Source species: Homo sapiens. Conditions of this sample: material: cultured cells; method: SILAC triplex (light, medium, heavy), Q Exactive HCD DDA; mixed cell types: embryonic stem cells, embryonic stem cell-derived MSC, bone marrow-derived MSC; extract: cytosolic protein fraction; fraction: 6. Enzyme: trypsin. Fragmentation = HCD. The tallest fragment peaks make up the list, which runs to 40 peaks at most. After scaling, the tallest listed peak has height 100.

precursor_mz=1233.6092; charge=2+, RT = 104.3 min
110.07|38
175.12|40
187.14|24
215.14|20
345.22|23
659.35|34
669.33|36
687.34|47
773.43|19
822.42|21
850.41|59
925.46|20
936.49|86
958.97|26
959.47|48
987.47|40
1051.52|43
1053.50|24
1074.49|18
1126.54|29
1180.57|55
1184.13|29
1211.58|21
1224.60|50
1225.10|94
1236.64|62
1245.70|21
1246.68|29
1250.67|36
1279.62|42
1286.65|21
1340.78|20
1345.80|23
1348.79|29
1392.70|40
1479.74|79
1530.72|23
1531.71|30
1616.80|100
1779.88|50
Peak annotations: immonium H 110.07, y1 175.12, a2 187.14, b2 215.14, y3 345.22, a6 659.35, b6-H2O 669.33, b6 687.34, y7 773.43, a7 822.42, b7 850.41, y8 936.49, y16^2+ 958.97, a8 959.47, b8 987.47, y9 1051.52, b9 1074.49, y19^2+ 1126.54, y10 1180.57, parent-H2O^2+ 1224.60, parent-NH3^2+ 1225.10, y11 1279.62, b11 1286.65, y12 1392.70, y13 1479.74, b13 1530.72, y14 1616.80, y15 1779.88
Proposed sequence: TLFSTHYHSLVEDYSQNVAVR (prob. 0.99)
PTMs: none
Chemical formula: C110H164N30O35
Calculated monoisotopic mass: 2465.1975 Da
Error: +2.6 ppm
Intensity explained: 78%
Bonds covered: 13 of 20
Organism: Homo sapiens
Measured neutral mass: 2465.204 Da
Stretches of unproven order: T1-L2, F3-T5, S15-V18, A19-V20